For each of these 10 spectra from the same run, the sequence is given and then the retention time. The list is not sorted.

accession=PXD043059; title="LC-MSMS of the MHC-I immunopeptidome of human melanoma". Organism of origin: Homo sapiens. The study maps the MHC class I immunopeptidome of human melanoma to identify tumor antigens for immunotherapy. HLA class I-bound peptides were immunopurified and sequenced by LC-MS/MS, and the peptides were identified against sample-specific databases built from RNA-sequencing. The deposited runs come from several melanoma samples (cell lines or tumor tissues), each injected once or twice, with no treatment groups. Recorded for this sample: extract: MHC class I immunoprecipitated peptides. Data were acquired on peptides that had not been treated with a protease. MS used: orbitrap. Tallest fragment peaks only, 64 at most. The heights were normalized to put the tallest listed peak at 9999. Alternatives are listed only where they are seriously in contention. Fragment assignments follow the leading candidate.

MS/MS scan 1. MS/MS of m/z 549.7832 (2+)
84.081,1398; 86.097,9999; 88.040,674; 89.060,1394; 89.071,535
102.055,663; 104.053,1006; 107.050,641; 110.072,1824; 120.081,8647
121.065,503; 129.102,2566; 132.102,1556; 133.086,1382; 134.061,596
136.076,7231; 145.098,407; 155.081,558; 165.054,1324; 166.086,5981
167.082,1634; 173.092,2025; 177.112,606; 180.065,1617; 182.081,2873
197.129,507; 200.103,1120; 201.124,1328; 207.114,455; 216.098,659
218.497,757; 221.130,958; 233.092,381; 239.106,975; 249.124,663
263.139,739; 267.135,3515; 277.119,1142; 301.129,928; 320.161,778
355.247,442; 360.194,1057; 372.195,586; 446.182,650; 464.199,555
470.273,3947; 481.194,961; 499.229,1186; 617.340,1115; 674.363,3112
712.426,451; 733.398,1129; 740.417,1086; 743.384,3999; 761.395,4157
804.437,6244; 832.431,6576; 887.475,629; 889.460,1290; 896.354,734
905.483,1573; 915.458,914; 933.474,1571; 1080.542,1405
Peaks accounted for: Imm-D (88.04), Imm-F (120.08), y1 (166.09), int. GSA (216.10), y2-H2O (249.12), y2 (267.14), y3-H2O (320.16), b3 (355.25), b7-H2O^2 (372.20), b4 (470.27), b5 (617.34), b6 (674.36), a7 (733.40), b7-H2O (743.38), b7 (761.40), a8 (804.44), b8 (832.43), a9 (905.48), b9-H2O (915.46), b9 (933.47)
Match: RVVDFGSATF
Confidence in the match: 99%
RT (min): 76.0

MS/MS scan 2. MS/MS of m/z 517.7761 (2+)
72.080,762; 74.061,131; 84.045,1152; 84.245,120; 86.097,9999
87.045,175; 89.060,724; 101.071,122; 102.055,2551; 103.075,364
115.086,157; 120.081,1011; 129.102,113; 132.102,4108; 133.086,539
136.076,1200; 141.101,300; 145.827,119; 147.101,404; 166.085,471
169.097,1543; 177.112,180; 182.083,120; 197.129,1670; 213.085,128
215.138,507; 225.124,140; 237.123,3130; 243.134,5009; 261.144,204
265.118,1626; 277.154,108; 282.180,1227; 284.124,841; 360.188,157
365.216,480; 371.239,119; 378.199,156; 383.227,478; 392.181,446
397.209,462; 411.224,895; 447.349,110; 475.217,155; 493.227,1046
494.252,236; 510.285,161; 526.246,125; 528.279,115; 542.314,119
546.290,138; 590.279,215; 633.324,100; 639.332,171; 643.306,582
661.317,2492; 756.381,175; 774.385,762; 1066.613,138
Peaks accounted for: a1 (74.06), Imm-E-H2O (84.05), Imm-L/I (86.10), Imm-E (102.06), y1 (132.10), Imm-Y (136.08), int. PA-CO (141.10), int. PA (169.10), int. DP (213.09), a2 (237.12), y2-H2O (243.13), y2 (261.14), b2 (265.12), int. YL (277.15), int. PAL (282.18), int. DPA (284.12), b3-H2O (360.19), b3 (378.20), int. YLD (392.18), int. LDPA (397.21), int. PALE (411.22), b4-H2O (475.22), b4 (493.23), y5 (542.31), b5 (590.28), a6 (633.32), y6-H2O (639.33), b6-H2O (643.31), b6 (661.32)
Match: TYLDPALEL
Confidence in the match: 99%
RT (min): 98.6

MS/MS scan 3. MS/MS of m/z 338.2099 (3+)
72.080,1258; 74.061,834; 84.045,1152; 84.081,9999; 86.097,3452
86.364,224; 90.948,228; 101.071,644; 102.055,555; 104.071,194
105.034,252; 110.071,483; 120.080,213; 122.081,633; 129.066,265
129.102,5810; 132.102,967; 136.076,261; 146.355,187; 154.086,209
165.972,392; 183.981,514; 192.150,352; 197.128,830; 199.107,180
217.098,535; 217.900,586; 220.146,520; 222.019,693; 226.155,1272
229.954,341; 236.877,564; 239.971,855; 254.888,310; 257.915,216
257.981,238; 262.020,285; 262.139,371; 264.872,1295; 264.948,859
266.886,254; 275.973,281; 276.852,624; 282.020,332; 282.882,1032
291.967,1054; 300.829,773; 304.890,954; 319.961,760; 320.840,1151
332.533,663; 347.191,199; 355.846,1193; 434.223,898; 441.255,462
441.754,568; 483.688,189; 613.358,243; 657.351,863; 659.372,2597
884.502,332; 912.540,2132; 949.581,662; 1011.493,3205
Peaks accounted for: Imm-Q-NH3 (84.05), Imm-K-NH3 (84.08), Imm-L/I (86.10), Imm-Q (101.07), y1 (132.10), b2 (226.16), precursor-NH3^3 (332.53), y3 (347.19), y6 (659.37)
Match: KPKPSKQSL
Confidence in the match: 95%
RT (min): 16.2

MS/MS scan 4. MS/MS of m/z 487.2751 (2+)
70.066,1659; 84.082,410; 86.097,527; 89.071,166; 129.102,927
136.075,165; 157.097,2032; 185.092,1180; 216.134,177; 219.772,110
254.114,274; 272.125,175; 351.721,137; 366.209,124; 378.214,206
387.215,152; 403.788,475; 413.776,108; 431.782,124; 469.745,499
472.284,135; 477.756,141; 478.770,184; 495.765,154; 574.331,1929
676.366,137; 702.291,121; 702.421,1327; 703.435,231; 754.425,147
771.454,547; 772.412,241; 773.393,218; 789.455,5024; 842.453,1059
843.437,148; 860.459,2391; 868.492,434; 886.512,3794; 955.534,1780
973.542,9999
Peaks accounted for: Imm-P (70.07), Imm-K-NH3 (84.08), Imm-L/I (86.10), a2 (157.10), b2 (185.09), int. SK (216.13), b3-H2O (254.11), b3 (272.13), y6^2 (351.72), precursor-NH3^2 (478.77), y5 (574.33), y6 (702.42), y7-H2O (771.45), y7 (789.46), b8 (842.45), y8-H2O (868.49), y8 (886.51), precursor (973.54)
Match: SPSKTRGQI
Confidence in the match: 99%
RT (min): 17.9

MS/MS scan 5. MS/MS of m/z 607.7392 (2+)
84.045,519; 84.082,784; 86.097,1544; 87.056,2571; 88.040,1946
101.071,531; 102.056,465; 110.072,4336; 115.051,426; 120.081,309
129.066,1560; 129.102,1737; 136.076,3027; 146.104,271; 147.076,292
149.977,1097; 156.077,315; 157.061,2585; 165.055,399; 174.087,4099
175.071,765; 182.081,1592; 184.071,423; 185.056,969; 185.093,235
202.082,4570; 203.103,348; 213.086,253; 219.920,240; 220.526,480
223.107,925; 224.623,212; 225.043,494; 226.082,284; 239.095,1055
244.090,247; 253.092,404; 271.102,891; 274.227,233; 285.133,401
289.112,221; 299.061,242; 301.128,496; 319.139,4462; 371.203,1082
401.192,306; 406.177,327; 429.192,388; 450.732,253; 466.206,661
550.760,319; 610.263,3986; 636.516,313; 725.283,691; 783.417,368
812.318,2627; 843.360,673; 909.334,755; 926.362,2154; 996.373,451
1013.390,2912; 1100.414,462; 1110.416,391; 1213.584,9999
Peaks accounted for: a1 (87.06), Imm-D (88.04), Imm-H (110.07), Imm-F (120.08), Imm-Y (136.08), int. SS-CO (147.08), int. SS-H2O (157.06), a2 (174.09), int. SS (175.07), y1 (182.08), b2-H2O (184.07), b2-NH3 (185.06), b2 (202.08), b3-H2O (271.10), int. FH (285.13), b3 (289.11), y2-H2O (301.13), y2 (319.14), y3 (466.21), y5 (610.26), y6 (725.28), y7 (812.32), y8-NH3 (909.33), y8 (926.36), y9-NH3 (996.37), y9 (1013.39), y10 (1100.41)
Match: NSSNSDGSFHY
Confidence in the match: 99%
RT (min): 44.3

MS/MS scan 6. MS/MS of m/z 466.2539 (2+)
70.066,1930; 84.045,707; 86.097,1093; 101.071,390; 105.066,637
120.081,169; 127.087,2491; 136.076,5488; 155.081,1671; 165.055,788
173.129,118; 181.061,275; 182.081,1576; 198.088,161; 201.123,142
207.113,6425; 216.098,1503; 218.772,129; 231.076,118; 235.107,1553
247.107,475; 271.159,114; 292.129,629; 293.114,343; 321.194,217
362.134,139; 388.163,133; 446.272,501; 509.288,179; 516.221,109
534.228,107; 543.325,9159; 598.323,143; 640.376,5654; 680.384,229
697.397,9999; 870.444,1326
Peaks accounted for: Imm-P (70.07), int. GP-CO (127.09), Imm-Y (136.08), int. GP (155.08), a2 (207.11), b2 (235.11), b3 (292.13), y4 (446.27), y5 (543.33), y6 (640.38), y7 (697.40)
Match: AYGPPTRAV
Confidence in the match: 99%
RT (min): 46.5

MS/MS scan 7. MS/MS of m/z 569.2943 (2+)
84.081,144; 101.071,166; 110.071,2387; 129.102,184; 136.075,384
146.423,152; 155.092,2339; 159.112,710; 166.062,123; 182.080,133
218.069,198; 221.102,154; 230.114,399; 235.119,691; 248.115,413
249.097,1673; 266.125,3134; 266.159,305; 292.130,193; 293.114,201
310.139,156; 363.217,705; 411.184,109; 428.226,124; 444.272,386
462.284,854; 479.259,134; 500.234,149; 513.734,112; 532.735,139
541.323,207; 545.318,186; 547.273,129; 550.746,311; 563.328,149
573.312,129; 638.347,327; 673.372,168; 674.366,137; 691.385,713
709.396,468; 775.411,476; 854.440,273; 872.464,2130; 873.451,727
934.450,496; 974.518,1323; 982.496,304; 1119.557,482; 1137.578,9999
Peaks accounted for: Imm-K-NH3 (84.08), Imm-Q (101.07), Imm-H (110.07), Imm-Y (136.08), y1 (182.08), b2-H2O (248.12), b2-NH3 (249.10), b2 (266.13), y2-H2O (292.13), y2-NH3 (293.11), y2 (310.14), y3 (411.18), y7-NH3^2 (428.23), b4 (500.23), int. PHKVT (563.33), y5 (638.35), int. PHKVTQ (691.39), b6-H2O (709.40), y6 (775.41), y7-H2O (854.44), y7 (872.46), y8-H2O (982.50), precursor (1137.58)
Match: HQPHKVTQY
Confidence in the match: 99%
RT (min): 18.4

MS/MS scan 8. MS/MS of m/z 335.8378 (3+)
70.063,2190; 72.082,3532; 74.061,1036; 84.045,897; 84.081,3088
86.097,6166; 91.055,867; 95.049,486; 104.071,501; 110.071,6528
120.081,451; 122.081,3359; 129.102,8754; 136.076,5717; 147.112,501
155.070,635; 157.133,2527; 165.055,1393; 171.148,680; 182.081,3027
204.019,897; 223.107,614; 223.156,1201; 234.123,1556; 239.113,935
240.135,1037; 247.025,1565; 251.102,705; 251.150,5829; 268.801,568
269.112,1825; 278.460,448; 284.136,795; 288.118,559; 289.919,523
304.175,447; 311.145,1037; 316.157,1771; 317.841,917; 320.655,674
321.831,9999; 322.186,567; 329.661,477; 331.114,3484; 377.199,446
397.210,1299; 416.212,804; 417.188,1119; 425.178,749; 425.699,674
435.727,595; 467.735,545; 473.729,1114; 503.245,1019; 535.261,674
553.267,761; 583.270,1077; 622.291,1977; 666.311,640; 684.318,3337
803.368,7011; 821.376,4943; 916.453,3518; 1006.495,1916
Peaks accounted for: Imm-T (74.06), Imm-E-H2O (84.05), Imm-K-NH3 (84.08), Imm-L/I (86.10), Imm-H (110.07), Imm-Y (136.08), a2 (157.13), y1 (182.08), y2-H2O (251.10), y2 (269.11), int. TGE (288.12), b3-H2O (304.18), b3 (322.19), y3 (397.21), int. TGEK (416.21), int. HTGE (425.18), y8^2 (467.74), y5 (583.27), y6-H2O (666.31), y6 (684.32), y7-H2O (803.37), y7 (821.38), y8-H2O (916.45)
Match: AIHTGEKSY
Confidence in the match: 99%
RT (min): 23.3

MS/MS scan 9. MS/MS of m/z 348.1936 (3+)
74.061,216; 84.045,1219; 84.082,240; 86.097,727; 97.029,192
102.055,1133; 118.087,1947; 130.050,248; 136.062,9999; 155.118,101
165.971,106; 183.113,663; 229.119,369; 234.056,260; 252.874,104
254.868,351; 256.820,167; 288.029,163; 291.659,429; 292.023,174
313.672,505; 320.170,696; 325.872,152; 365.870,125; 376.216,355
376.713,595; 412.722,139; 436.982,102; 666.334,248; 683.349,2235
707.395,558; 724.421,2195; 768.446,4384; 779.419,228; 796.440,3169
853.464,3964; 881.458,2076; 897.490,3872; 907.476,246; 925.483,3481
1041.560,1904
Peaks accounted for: a1 (74.06), Imm-E-H2O (84.05), Imm-L/I (86.10), Imm-E (102.06), y1 (118.09), y2-H2O (229.12), b5^2 (313.67), b6-NH3 (666.33), b6 (683.35), a7 (768.45), b7-NH3 (779.42), b7 (796.44), a8 (897.49), b8-H2O (907.48), b8 (925.48)
Match: TPRRDGLEV
Confidence in the match: 99%
RT (min): 38.8

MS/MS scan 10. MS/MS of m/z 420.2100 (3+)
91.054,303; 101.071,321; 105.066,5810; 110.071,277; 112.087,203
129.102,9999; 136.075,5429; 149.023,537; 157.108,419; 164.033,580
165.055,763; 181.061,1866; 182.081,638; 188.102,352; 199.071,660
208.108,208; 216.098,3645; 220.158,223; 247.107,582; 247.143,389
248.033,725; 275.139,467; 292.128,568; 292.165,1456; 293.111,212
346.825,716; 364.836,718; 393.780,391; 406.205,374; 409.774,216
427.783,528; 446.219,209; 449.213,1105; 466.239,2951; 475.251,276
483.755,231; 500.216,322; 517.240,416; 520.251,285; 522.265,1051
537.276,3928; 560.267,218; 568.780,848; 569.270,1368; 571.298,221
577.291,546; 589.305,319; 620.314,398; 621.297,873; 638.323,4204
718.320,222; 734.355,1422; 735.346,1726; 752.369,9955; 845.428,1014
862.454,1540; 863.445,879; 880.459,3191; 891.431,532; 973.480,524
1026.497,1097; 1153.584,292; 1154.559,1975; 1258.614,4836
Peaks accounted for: Imm-Q (101.07), Imm-R-NH3 (112.09), Imm-Y (136.08), y1 (182.08), a2 (188.10), b2-NH3 (199.07), b2 (216.10), y2-H2O (292.13), int. YK (292.17), y2-NH3 (293.11), int. YKN (406.21), y3-NH3 (449.21), y3 (466.24), y4-NH3 (520.25), y8^2 (522.27), y4 (537.28), y9-H2O^2 (577.29), y5-H2O (620.31), b5 (621.30), y5 (638.32), y6-H2O (734.36), y6-NH3 (735.35), y6 (752.37), y7-H2O (862.45), y7 (880.46), y8-NH3 (1026.50), y9-NH3 (1154.56), precursor (1258.61)
Match: SQYKNTARQY
Confidence in the match: 99%
RT (min): 22.9